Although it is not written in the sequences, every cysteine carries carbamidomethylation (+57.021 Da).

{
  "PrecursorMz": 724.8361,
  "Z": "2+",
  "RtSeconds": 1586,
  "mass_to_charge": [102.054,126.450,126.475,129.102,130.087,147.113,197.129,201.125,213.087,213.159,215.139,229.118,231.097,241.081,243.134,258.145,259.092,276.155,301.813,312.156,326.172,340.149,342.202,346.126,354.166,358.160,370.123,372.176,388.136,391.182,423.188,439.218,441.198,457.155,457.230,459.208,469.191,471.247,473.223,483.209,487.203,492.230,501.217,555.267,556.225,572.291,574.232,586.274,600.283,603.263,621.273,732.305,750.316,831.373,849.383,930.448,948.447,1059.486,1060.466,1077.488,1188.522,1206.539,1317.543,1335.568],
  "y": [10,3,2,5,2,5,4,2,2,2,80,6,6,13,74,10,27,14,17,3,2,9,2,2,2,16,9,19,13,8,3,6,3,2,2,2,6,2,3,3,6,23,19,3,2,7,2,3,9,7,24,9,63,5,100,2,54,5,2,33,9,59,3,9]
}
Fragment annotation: 147.113 (y1), 276.155 (y2), 391.182 (y3), 492.230 (y4), 621.273 (y5), 750.316 (y6), 849.383 (y7), 948.447 (y8), 1077.488 (y9), 1206.539 (y10), 1335.568 (y11), 243.134 (b2), 372.176 (b3), 501.217 (b4), 600.283 (b5), 129.102 (y1-H2O), 130.087 (y1-NH3), 258.145 (y2-H2O), 603.263 (y5-H2O), 732.305 (y6-H2O), 831.373 (y7-H2O), 930.448 (y8-H2O), 1059.486 (y9-H2O), 1060.466 (y9-NH3), 1188.522 (y10-H2O), 354.166 (b3-H2O), 483.209 (b4-H2O), 215.139 (a2), 473.223 (a4), 572.291 (a5), 201.125 (internal EV-CO), 213.087 (internal ET-H2O), 229.118 (internal EV), 231.097 (internal ET), 241.081 (internal EE-H2O), 259.092 (internal EE), 340.149 (internal EEV-H2O), 346.126 (internal ETD), 358.160 (internal EEV), 370.123 (internal EEE-H2O), 388.136 (internal EEE), 457.230 (internal EEVV), 459.208 (internal VEET), 487.203 (internal EEEV), 102.054 (imm E)
First choice: LEEEVVEETDEK (99%)
Error: +0.7 ppm | Bonds covered: 11 of 11 | Protein match: aldehyde dehydrogenase (NAD(+)) (SMACR_07270, A0A8S8ZUA3) | Residues: 124-135 | Species: Sordaria macrospora | Stretches of unproven order: none

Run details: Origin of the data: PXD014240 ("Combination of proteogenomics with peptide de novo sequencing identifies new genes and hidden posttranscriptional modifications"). The analysed material came from Sordaria macrospora. Experimental condition: strain: R19027 (wild type); genotype: wild type; genome: PRJNA391581; material: mycelium; time: 7 days; medium: BMM liquid medium; method: trypsin digestion, pH 8. Protease used: trypsin.